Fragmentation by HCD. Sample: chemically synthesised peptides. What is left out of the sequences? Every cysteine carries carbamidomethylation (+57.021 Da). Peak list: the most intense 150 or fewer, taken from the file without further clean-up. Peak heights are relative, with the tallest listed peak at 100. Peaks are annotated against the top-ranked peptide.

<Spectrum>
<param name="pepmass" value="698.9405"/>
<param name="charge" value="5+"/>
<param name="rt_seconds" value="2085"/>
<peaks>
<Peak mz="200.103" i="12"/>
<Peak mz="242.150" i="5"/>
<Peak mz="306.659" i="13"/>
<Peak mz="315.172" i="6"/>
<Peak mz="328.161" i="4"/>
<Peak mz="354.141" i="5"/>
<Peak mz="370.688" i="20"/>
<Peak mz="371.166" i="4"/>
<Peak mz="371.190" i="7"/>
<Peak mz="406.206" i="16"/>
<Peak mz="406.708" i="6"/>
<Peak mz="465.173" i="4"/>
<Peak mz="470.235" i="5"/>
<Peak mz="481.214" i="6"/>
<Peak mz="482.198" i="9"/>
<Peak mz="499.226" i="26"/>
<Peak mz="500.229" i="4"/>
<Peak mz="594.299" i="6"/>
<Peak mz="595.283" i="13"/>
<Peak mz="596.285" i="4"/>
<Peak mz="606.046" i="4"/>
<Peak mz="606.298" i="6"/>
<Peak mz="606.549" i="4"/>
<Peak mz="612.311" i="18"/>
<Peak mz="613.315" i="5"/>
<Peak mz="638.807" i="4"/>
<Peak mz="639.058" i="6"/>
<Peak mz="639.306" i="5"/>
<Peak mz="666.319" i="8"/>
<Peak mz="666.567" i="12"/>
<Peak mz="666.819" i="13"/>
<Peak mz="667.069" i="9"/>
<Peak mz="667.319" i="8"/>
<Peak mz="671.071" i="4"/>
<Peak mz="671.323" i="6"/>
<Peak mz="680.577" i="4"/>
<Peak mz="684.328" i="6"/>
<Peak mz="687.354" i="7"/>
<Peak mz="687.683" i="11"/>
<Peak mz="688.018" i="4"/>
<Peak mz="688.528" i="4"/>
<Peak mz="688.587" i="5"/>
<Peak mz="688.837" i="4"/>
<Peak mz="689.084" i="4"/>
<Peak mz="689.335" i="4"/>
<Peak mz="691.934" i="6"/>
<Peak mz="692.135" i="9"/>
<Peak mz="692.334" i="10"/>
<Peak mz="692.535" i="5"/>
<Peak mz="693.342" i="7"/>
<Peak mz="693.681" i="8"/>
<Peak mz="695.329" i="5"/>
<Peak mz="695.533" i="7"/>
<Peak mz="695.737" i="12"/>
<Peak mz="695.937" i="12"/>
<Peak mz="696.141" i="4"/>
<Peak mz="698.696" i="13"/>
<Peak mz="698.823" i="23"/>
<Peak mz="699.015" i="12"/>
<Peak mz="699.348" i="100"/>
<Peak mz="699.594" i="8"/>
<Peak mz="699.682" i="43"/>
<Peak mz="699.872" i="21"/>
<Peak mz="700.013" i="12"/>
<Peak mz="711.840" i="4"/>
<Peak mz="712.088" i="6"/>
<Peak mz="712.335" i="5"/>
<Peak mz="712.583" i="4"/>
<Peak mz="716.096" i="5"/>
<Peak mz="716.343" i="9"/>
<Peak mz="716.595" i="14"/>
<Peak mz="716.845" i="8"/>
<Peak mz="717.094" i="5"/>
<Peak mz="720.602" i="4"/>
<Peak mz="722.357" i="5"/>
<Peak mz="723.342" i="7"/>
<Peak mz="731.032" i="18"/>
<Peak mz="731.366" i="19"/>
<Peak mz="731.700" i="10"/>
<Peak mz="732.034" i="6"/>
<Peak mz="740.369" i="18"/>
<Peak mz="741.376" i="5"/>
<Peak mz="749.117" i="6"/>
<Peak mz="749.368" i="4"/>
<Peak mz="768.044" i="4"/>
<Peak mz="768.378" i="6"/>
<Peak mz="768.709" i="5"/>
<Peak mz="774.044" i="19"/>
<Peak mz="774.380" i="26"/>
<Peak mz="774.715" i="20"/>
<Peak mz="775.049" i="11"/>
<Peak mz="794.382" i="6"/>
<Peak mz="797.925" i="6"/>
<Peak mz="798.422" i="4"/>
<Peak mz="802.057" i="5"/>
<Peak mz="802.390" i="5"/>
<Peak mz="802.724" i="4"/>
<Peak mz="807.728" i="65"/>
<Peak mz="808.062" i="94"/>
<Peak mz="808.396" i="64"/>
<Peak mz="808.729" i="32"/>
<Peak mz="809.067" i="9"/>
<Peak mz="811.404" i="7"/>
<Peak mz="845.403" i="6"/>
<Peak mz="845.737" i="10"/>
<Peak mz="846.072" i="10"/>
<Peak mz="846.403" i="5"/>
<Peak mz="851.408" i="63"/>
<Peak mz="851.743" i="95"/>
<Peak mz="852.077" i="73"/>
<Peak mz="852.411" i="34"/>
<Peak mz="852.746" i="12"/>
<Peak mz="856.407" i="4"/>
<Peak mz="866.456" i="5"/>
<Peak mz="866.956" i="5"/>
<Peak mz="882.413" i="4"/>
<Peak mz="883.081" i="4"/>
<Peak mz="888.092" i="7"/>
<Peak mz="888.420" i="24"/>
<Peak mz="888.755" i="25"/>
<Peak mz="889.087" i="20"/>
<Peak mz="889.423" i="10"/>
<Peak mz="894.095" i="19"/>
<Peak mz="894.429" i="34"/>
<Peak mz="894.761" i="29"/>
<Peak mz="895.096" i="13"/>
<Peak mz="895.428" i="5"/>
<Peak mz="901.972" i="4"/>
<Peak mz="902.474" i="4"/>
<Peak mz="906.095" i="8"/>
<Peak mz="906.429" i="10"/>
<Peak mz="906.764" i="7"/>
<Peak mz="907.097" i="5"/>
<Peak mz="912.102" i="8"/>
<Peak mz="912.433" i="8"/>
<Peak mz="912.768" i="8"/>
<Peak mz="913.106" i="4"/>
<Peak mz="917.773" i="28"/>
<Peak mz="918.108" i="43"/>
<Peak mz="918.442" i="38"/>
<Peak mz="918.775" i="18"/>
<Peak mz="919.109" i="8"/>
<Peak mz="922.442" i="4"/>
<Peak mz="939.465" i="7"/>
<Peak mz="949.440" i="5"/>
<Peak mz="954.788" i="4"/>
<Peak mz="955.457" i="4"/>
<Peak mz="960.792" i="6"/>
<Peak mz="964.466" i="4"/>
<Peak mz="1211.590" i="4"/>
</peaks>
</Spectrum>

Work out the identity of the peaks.
y21^3 M+1 851.743
y20^3 M+1 808.062
y21^3 M+2 852.077
y20^3 807.728
y20^3 M+2 808.396
y21^3 851.408
b23^3 M+1 918.108
b23^3 M+2 918.442
y21^3 M+3 852.411
y22^3 M+1 894.429
y20^3 M+3 808.729
y22^3 M+2 894.761
b23^3 917.773
y19^3 M+1 774.380
b4 499.226
y19^3 M+2 774.715
y22^3 894.095
y19^3 774.044
y18^3 M+1 731.366
y18^3 731.032
b6 740.369
b23^3 M+3 918.775
b5 612.311
b5-NH3 595.283
y22^3 M+3 895.096
internal-QA 200.103
precursor-NH3^5 M+2 695.937
precursor-NH3^5 M+1 695.737
y19^3 M+3 775.049
y17^3 M+1 687.683
y18^3 M+2 731.700
b4-NH3 482.198
precursor-NH3^5 695.533
b8 939.465
b7 811.404
y17^3 687.354
b6-NH3 723.342
y18^3 M+3 732.034
b7-NH3 794.382
b4-H2O 481.214
b5-H2O 594.299
y13^2 797.925
b3-NH3 354.141
y14^2 866.456
y14^2 M+1 866.956
internal-QL 242.150
b6 M+1 741.376
b6-H2O 722.357
b5 M+1 613.315
y15^2 M+1 902.474
b3 371.166
b4 M+1 500.229
internal-QAQ 328.161
y13^2 M+1 798.422
y17^3 M+2 688.018
precursor-NH3^5 M+3 696.141
b5-NH3 M+1 596.285
y15^2 901.972
b8-NH3 922.442

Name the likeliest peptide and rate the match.
QNQQLQAQMTEMEQAHTQRLQDLTAQHQR
Confidence: 0.99
Close rivals: none found

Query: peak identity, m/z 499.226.
That's b4 at m/z 499.226, in other words the first 4 residues (QNQQ), charge 1+.

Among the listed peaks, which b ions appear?
b3, b4, b5, b6, b7, b8 and b23.